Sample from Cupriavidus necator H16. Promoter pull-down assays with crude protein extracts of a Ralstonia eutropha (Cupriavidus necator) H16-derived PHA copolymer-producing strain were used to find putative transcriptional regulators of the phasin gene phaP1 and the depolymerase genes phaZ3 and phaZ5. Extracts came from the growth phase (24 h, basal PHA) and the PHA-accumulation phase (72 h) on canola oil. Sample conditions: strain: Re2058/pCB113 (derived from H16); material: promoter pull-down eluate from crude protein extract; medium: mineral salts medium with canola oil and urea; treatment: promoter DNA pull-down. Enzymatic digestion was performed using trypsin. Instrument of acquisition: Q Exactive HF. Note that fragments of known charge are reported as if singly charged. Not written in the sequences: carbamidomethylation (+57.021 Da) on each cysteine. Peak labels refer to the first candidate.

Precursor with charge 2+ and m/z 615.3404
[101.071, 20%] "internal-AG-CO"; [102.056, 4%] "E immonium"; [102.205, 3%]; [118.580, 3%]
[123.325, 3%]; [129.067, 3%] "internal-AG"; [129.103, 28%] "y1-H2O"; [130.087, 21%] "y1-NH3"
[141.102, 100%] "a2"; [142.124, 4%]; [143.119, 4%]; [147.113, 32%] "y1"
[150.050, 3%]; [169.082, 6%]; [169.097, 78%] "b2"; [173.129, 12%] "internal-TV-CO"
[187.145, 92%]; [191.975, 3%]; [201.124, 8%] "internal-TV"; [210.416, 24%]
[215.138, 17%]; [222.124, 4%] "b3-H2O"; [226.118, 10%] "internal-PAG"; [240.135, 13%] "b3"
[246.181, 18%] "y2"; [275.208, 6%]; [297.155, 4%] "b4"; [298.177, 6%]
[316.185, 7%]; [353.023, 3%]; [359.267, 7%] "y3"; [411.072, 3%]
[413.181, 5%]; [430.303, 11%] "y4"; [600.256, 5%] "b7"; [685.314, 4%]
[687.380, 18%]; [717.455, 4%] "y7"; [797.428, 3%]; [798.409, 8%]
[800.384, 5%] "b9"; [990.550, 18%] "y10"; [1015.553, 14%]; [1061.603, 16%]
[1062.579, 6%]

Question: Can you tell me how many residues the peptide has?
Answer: Length: 13 residues.

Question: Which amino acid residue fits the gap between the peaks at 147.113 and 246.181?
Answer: The observed gap, 99.068, agrees with the residue mass of valine (V), 99.068.

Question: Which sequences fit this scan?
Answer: APAGSESTVAIVK
ID confidence: very strong, 99%
Also possible: none close

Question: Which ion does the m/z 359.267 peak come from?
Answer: Ion y3 is the peak at m/z 359.267: the last 3 residues (IVK), charge 1+.

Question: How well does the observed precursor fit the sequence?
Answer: The deviation from the calculated m/z of 615.3404 is -0.1 ppm.

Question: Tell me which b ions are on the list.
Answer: b2, b3, b4, b7 and b9.